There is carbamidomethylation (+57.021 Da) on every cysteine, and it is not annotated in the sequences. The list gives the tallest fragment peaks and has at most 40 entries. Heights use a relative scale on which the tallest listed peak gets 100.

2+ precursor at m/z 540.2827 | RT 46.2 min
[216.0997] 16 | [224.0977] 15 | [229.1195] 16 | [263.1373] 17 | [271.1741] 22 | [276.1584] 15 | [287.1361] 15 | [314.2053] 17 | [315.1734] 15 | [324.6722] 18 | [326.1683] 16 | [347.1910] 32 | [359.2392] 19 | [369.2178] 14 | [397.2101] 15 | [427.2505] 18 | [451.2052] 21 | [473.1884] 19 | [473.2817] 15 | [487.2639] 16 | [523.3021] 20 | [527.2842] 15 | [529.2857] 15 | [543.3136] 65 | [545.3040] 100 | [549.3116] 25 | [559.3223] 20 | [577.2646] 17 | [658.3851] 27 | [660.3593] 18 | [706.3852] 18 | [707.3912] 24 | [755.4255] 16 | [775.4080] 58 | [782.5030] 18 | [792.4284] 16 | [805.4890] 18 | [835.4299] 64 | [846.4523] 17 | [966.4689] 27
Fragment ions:
y7: 835.4299
y8: 966.4689
y2-NH3: 271.1741
y5: 559.3223
y3: 359.2392
y6: 706.3852
Leading candidate: LMEFAEALR
Estimated confidence: 98%
Modifications: none
Bond coverage: 5 of 8
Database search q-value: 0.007
Observed mass: 1078.551 Da

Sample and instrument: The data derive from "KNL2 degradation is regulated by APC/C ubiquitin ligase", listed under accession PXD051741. The sample derives from Arabidopsis thaliana. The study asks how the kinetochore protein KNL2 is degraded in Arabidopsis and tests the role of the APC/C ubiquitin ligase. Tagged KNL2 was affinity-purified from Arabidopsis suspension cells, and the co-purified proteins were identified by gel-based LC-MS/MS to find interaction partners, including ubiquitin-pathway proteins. The sample: extract: IgG bead affinity purification, in-gel tryptic digest. Proteins were cut into peptides with trypsin. Measured on maXis.